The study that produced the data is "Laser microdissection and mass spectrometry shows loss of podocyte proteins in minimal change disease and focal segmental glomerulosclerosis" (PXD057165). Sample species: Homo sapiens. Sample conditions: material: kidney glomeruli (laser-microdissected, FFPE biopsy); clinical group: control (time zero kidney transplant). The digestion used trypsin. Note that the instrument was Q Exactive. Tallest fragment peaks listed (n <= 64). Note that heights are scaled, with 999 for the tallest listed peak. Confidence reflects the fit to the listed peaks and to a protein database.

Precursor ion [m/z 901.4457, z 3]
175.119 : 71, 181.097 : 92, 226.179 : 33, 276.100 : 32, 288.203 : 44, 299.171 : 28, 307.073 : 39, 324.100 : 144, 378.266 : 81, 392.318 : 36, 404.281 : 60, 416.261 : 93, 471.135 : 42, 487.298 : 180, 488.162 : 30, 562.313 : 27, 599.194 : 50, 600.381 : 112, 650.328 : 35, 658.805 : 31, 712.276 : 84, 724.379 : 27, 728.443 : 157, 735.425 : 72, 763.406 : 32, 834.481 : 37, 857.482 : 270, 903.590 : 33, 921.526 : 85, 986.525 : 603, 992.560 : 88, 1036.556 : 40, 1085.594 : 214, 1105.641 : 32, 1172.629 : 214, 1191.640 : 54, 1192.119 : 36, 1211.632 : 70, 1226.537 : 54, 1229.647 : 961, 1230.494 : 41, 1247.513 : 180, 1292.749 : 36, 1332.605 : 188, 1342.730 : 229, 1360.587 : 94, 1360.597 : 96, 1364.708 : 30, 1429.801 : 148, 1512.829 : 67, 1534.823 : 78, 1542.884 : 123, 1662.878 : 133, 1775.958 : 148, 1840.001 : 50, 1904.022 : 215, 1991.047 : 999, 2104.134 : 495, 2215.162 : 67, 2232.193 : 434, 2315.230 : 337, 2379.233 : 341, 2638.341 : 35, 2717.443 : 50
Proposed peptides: no reliable match